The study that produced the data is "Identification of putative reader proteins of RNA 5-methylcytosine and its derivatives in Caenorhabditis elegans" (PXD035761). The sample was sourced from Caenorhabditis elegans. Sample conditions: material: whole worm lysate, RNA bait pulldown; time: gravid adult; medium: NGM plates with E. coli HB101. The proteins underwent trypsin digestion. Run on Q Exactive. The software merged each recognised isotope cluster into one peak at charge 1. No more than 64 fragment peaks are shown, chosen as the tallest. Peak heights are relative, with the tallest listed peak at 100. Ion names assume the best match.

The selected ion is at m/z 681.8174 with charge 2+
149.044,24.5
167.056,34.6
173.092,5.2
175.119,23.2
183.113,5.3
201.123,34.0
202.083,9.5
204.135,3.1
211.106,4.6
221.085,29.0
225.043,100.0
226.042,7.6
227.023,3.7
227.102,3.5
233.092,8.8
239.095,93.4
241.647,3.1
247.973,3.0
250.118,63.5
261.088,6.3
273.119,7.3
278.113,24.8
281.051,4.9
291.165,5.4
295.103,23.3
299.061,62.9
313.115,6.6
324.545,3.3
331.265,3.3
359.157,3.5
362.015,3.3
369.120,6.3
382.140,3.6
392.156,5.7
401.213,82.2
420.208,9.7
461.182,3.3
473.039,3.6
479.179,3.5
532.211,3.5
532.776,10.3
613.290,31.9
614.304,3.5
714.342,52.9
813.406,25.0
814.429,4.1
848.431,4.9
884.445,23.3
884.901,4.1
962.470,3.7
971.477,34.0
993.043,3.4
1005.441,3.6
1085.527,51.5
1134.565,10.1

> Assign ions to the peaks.
175.119 -> y1 +R | 401.213 -> y3 +PE | 613.290 -> y5 +PD | 714.342 -> y6 +T | 813.406 -> y7 +V | 884.445 -> y8 +A | 971.477 -> y9 +S | 1085.527 -> y10 +N | 278.113 -> b2 +NY | 392.156 -> b3 +N | 261.088 -> b2-NH3 | 461.182 -> b4-H2O | 532.211 -> b5-H2O | 250.118 -> a2 | 183.113 -> int(VT-H2O) | 201.123 -> int(VT) | 202.083 -> int(NS) | 227.102 -> int(PE) | 273.119 -> int(NSA)

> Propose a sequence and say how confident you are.
1) NYNSAVTPDPER	99%

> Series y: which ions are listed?
y1, y3, y5, y6, y7, y8, y9 and y10.